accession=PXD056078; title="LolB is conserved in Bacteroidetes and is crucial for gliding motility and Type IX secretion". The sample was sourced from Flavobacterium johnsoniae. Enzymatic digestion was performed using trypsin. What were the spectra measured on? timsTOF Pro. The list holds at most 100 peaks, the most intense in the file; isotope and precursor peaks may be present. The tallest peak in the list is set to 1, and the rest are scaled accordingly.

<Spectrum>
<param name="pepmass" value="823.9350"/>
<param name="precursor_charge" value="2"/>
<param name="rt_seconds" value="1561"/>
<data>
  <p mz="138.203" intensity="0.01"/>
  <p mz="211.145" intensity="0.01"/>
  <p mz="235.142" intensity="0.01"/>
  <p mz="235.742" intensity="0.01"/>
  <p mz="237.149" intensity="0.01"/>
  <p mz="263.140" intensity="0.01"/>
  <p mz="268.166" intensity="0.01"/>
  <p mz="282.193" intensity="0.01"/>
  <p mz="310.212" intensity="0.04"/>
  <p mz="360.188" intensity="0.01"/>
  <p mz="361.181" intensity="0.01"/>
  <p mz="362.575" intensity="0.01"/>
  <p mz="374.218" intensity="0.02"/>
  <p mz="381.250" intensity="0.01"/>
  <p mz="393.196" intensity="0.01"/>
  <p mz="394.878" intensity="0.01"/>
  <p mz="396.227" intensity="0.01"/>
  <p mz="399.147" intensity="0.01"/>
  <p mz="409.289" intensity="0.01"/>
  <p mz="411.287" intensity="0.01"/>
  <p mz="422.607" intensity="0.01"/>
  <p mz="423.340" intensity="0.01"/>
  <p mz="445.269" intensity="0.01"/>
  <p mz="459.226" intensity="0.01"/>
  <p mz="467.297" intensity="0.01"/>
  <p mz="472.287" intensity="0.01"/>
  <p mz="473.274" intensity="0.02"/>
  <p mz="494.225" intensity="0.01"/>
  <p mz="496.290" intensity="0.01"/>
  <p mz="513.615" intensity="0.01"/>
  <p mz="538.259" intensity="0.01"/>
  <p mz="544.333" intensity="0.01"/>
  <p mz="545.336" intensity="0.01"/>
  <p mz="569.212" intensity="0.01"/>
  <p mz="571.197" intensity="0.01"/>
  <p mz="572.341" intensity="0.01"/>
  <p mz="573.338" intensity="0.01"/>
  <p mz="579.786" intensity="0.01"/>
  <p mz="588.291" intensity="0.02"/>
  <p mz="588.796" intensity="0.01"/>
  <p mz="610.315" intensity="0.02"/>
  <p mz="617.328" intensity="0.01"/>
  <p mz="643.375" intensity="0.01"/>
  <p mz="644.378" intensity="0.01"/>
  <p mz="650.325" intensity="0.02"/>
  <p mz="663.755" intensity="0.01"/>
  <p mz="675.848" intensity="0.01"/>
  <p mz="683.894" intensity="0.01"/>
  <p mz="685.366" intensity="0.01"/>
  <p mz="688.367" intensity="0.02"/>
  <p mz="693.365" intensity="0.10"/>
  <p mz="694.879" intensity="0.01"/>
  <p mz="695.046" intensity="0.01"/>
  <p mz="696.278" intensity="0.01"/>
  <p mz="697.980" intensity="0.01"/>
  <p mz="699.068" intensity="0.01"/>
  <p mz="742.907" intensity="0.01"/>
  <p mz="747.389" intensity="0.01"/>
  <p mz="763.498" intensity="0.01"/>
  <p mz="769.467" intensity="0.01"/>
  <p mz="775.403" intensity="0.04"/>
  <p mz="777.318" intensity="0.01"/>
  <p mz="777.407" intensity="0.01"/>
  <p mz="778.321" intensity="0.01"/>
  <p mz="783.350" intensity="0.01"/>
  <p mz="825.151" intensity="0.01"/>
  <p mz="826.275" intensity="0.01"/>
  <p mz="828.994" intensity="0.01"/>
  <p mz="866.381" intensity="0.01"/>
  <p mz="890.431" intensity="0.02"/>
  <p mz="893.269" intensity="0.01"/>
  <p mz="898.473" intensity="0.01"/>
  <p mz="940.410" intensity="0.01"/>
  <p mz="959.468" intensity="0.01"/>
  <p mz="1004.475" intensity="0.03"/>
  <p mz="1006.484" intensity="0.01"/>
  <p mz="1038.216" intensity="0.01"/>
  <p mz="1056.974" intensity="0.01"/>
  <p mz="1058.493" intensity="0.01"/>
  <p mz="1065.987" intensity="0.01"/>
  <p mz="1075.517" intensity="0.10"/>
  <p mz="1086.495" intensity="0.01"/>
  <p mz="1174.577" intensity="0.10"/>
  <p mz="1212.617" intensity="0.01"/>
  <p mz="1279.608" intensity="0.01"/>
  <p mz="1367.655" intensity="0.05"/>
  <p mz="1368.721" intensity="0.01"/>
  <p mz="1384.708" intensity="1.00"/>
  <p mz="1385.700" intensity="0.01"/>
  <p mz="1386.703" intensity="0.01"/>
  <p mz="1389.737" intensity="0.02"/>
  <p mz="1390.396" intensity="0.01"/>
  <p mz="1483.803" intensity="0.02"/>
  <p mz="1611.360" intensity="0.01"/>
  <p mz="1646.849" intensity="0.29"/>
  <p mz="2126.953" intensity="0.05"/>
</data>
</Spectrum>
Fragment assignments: 617.328 = y5 | 688.367 = y6 +A | 775.403 = y7 +S | 890.431 = y8 +D | 1004.475 = y9 +N | 1075.517 = y10 +A | 538.259 = y10²⁺ | 1174.577 = y11 +V | 1384.708 = y13 +PL | 1483.803 = y14 +V | 263.140 = b2 +YV | 360.188 = b3 +P | 473.274 = b4 +L | 572.341 = b5 +V | 643.375 = b6 +A | 959.468 = b9 +NDS | 494.225 = y9-NH3²⁺ | 1058.493 = y10-NH3 | 235.142 = a2 | 1646.849 = precursor | 211.145 = int PL | 310.212 = int VPL | 381.250 = int PLVA | 610.315 = int PLVAND | 644.378 = b6+i | 1385.700 = y13+i | 1386.703 = y13+2i
Best match: YVPLVANDSAENKAR - 0.99
Mods: none | Formula: C71H115N21O24 | Monoisotopic mass: 1645.8424 Da | Precursor mass error: +7.9 ppm | Share of listed intensity explained: 74% | Bonds covered: 10 of 14 | Precursor neutral mass: 1645.855 Da